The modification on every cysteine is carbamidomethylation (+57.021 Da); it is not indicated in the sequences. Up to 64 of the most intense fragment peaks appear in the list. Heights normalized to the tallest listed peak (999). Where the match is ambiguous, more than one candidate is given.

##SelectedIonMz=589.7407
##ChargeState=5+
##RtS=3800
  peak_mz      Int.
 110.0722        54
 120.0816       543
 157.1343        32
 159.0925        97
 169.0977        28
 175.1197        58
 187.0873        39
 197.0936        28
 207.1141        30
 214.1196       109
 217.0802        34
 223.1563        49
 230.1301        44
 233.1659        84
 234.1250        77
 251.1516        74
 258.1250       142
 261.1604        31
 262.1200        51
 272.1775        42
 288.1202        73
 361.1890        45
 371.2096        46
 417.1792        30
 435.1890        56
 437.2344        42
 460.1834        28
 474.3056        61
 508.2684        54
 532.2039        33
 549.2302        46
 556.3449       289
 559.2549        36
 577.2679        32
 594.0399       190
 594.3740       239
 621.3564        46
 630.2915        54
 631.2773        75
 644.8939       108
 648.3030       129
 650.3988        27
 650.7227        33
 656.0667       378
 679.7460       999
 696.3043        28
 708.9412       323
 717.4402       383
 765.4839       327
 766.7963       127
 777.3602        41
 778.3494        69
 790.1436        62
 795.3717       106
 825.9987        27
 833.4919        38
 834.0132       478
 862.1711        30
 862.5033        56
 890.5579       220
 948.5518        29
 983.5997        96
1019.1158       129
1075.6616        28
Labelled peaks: y1 +R at 175.1197; y4 +SVL at 474.3056; y8 at 948.5518; y11++ +ALR at 644.8939; y12++ +K at 708.9412; y13++ +I at 765.4839; y14++ +H at 834.0132; y14+++ at 556.3449; y15++ +I at 890.5579; y15+++ at 594.0399; y16++ +W at 983.5997; y16+++ at 656.0667; y17++ +A at 1019.1158; y17+++ at 679.7460; y18++ +I at 1075.6616; y18+++ at 717.4402; y20+++ +AF at 790.1436; y22+++ +SE at 862.1711; b2 +VN at 214.1196; b3 +F at 361.1890; b5 +SE at 577.2679; b6 +A at 648.3030; b7 +F at 795.3717; b2-NH3 at 197.0936; b5-H2O at 559.2549; b6-H2O at 630.2915; b6-NH3 at 631.2773; b7-H2O at 777.3602; b7-NH3 at 778.3494; internal-IH-CO at 223.1563; internal-AW-CO at 230.1301; internal-FI-CO at 233.1659; internal-NF-CO at 234.1250; internal-IH at 251.1516; internal-AW at 258.1250; internal-FI at 261.1604; internal-NF at 262.1200; internal-SEA at 288.1202; internal-IAW at 371.2096; internal-FSEA at 435.1890; internal-WIH at 437.2344; internal-AWIH at 508.2684; H immonium at 110.0722; F immonium at 120.0816; W immonium at 159.0925; y15+++ iso1 at 594.3740; y22+++ iso1 at 862.5033
Hits:
  VNFSEAFIAWIHIKALRVFVESVLR | 99%
Modified residues: none
Calculated monoisotopic mass: 2943.6487 Da
Error: +6.2 ppm
Share of listed intensity explained: 91%
From protein: V-type proton ATPase subunit C 2 (ATP6V1C2, Q8NEY4)
Location: 330-354
Taxon: Homo sapiens
Order not shown by the fragments: V1-N2, S4-E5, A15-R17, V18-E21, S22-L24

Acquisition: The biological source of the sample is Homo sapiens. Protease: trypsin. Acquired with HCD fragmentation.